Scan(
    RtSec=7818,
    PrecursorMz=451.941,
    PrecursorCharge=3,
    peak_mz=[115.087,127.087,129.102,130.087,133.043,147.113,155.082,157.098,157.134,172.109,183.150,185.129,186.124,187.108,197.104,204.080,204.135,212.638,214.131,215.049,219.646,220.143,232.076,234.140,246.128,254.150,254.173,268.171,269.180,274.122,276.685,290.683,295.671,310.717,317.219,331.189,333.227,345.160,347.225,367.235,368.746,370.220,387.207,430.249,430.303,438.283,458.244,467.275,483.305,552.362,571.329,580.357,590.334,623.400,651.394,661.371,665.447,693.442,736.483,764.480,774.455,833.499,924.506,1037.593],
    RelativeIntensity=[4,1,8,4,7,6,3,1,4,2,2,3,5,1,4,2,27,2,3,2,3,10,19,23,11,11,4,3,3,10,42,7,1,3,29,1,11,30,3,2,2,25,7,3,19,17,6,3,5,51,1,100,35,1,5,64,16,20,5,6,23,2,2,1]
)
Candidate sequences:
  GRVGPLLAC[Carbamidomethyl]LLGK, probability 0.99
Chemical formula: C60H108N18O15S
Calculated mass: 1352.7962 Da
Backbone bonds with an ion: 10 of 12
Protein: Lactoperoxidase (LPO, P22079)
Position in protein: 622-634
Taxon: Homo sapiens
Measured neutral mass: 1352.801 Da
Residues whose order the peaks leave open: G1-R2, V3-G4
Ion assignments:
mz,ion
147.113,y1+
204.135,y2+
317.219,y3+
430.303,y4+
590.334,y5+
295.671,y5++
661.371,y6+
331.189,y6++
774.455,y7+
214.131,b2+
370.220,b4+
467.275,b5+
234.140,b5++
580.357,b6+
290.683,b6++
693.442,b7+
347.225,b7++
764.480,b8+
924.506,b9+
1037.593,b10+
129.102,y1-H2O+
130.087,y1-NH3+
186.124,y2-H2O+
187.108,y2-NH3+
197.104,b2-NH3+
552.362,a6+
665.447,a7+
736.483,a8+
127.087,internal GP-CO
155.082,internal GP
157.098,internal VG
157.134,internal LA-CO
185.129,internal LA
204.080,internal AC[Carbamidomethyl]-CO
232.076,internal AC[Carbamidomethyl]
246.128,internal C[Carbamidomethyl]L-CO
254.150,internal VGP
274.122,internal C[Carbamidomethyl]L
345.160,internal LAC[Carbamidomethyl]
367.235,internal VGPL
387.207,internal C[Carbamidomethyl]LL
458.244,internal LLAC[Carbamidomethyl]
133.043,imm(C(cam))

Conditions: The sample under study is from Homo sapiens. Sample details: material: stimulated saliva; extract: LysC and trypsin digest; method: nano-LC C18 reversed phase, Q Exactive HF, top12 DDA HCD. Protein cleavage by trypsin. The peptide ions were fragmented by HCD.